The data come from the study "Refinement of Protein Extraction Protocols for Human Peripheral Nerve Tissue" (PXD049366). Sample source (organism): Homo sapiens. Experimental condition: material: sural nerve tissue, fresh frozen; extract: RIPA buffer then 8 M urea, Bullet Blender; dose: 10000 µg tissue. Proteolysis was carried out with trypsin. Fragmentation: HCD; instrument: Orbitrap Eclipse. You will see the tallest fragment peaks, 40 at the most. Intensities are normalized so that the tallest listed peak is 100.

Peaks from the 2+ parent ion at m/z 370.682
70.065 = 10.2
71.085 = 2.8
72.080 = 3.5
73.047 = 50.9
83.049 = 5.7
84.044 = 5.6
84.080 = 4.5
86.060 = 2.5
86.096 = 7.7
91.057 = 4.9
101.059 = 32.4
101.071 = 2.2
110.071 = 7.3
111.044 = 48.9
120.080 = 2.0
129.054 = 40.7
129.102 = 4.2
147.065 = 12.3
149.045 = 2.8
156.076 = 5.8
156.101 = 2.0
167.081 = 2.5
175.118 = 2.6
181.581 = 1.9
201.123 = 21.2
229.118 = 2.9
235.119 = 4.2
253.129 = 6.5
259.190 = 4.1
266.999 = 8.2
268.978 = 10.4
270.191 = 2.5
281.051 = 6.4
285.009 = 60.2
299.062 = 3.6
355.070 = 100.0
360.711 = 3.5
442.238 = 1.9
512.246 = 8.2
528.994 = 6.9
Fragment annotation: none made
What it could be: none found